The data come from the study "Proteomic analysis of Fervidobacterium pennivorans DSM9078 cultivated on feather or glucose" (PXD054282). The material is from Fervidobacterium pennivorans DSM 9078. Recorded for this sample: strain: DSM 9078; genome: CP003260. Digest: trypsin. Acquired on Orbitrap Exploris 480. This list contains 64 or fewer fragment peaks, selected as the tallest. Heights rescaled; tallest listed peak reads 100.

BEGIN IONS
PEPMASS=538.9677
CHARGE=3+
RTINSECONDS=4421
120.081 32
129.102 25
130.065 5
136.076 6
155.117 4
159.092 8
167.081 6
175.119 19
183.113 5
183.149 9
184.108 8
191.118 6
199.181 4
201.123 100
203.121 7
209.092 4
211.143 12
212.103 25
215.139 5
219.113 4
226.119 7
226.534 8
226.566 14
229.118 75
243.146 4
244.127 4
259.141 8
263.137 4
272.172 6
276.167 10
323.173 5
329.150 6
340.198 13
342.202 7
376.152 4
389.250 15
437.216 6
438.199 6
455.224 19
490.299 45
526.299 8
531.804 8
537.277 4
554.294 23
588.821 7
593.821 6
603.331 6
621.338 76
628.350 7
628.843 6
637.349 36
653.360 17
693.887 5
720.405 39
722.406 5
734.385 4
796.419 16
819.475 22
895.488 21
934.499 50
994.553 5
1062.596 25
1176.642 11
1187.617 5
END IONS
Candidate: DLIPNKDVVMTLTR
Probability: 99%
Mods: none
Elemental formula: C70H123N19O22S
Calculated monoisotopic mass: 1613.8811 Da
Precursor mass error: +0.1 ppm
Bond coverage: 12 of 13
Protein: DNA gyrase subunit A (gyrA, H9UC65)
Location: 516-529
Identified fragments:
  175.119 y1
  183.149 int. IP-CO
  184.108 int. PN-CO
  201.123 a2
  211.143 int. IP
  212.103 int. PN
  215.139 int. TL
  229.118 b2
  243.146 int. NK
  244.127 int. KD
  259.141 y2-NH3
  276.167 y2
  340.198 int. PNK
  342.202 b3
  389.250 y3
  455.224 int. PNKD
  490.299 y4
  531.804 y9++
  554.294 b10-H2O++
  588.821 y10++
  603.331 y5-H2O
  621.338 y5
  628.350 y11-H2O++
  637.349 y11++
  653.360 int. PNKDVV
  693.887 y12++
  720.405 y6
  796.419 b7
  819.475 y7
  895.488 b8
  934.499 y8
  994.553 b9
  1062.596 y9
  1176.642 y10